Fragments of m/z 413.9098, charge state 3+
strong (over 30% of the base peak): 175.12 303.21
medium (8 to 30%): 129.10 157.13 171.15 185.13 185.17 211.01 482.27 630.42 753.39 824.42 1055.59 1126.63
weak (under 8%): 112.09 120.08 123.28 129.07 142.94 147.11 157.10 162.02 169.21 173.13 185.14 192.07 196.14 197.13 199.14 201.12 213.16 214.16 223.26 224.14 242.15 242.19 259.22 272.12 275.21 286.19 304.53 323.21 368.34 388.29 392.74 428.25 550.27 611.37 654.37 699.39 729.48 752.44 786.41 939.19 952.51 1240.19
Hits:
  IAGVDIPRDKR: 99%
Molecular formula: C53H94N18O16
Monoisotopic mass: 1238.7095 Da
Precursor mass error: -1.6 ppm
Share of listed intensity explained: 61%
Cleavages seen: 6 of 10
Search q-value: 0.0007
Taxon: Bacillus subtilis
Neutral mass: 1238.708 Da
Order not fixed by the main ion series: V4-D5, I6-D9
Fragment assignments: 112.09: imm(R-NH3); 129.07: AG internal; 129.10: GV-CO internal; 157.10: GV internal; 157.13: a2; 175.12: y1; 185.13: b2; 214.16: a3; 224.14: b3-H2O; 242.15: b3; 272.12: GVD internal; 286.19: y2-NH3; 303.21: y2; 323.21: b4-H2O; 392.74: y6++; 482.27: DIPR internal; 654.37: y5-NH3; 1055.59: y9; 1126.63: y10

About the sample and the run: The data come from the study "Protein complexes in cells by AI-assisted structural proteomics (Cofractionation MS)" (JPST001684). Biological source: Bacillus subtilis subsp. subtilis str. 168. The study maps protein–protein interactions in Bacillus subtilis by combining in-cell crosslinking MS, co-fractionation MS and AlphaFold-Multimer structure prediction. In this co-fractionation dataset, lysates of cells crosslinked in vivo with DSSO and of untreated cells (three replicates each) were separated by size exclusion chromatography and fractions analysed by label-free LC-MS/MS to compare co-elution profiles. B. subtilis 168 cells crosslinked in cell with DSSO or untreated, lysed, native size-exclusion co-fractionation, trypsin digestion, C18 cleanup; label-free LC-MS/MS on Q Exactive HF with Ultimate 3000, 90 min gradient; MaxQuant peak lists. Experimental condition: strain: 168. The peptides come from proteins digested with trypsin.